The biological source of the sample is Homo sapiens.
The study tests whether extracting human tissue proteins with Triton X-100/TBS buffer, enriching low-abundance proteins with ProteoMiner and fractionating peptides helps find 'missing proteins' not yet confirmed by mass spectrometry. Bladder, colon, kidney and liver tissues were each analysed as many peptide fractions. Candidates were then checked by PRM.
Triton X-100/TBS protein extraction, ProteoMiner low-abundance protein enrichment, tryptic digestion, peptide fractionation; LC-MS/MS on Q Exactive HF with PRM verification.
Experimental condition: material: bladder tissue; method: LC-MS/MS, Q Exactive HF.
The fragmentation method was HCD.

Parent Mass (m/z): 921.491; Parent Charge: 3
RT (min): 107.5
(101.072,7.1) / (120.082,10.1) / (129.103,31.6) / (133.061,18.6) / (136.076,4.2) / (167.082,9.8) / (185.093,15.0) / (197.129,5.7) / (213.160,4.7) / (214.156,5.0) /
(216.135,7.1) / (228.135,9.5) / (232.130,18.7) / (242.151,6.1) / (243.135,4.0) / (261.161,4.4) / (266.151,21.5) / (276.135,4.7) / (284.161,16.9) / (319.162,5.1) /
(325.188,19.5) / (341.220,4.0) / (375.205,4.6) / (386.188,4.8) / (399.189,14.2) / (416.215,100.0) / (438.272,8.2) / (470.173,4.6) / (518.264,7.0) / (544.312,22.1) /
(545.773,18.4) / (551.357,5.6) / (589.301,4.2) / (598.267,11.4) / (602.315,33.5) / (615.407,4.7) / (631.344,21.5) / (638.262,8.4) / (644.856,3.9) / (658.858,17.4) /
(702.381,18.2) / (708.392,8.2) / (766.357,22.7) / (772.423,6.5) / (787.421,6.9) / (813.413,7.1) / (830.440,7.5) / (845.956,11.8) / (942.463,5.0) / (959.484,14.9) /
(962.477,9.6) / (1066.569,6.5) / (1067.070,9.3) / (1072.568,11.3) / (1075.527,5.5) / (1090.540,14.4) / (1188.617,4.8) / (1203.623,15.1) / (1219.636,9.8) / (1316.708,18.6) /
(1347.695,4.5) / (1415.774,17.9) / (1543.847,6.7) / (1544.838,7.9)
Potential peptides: {"KPC(+57.02)PDPAPVQLIVQFLEQASKPSVN": "99%"}
Modified residues: carbamidomethylation on C3; Intensity explained: 92%; Source protein: Integrator complex subunit 8 (INTS8, Q75QN2); Residues: 40-64; Organism: Homo sapiens; Stretches of unproven order: K1-C3, P4-D5, P6-A7, P8-V9
Peak labels:
- imm. Q, 101.07
- imm. F, 120.08
- y1, 133.06
- internal-PS-H2O, 167.08
- internal-PS, 185.09
- internal-PV, 197.13
- internal-IV, 213.16
- internal-QL-CO, 214.16
- internal-SK, 216.14
- internal-VQ, 228.14
- y2, 232.13
- internal-QL, 242.15
- internal-LE, 243.14
- internal-FL, 261.16
- internal-PAP, 266.15
- internal-QF, 276.14
- internal-PSV, 284.16
- y3, 319.16
- internal-PVQ, 325.19
- internal-VQL, 341.22
- internal-VQF, 375.21
- b3, 386.19
- y4-NH3, 399.19
- y4, 416.22
- internal-PVQL, 438.27
- internal-PC(+57.02)PD, 470.17
- internal-QFLE, 518.26
- y5, 544.31
- b10++, 545.77
- internal-PVQLI, 551.36
- b5, 598.27
- b11++, 602.32
- y6, 631.34
- internal-PC(+57.02)PDPA, 638.26
- b12++, 658.86
- y7, 702.38
- b13++, 708.39
- b7, 766.36
- b14++, 772.42
- y8-NH3, 813.41
- y8, 830.44
- b15++, 845.96
- y9-NH3, 942.46
- y9, 959.48
- b9, 962.48
- b19++, 1066.57
- b19++ M+1, 1067.07
- y10, 1072.57
- b10, 1090.54
- b11, 1203.62
- y11, 1219.64
- b12, 1316.71
- y12, 1347.70
- b13, 1415.77
- b14, 1543.85
- b14 M+1, 1544.84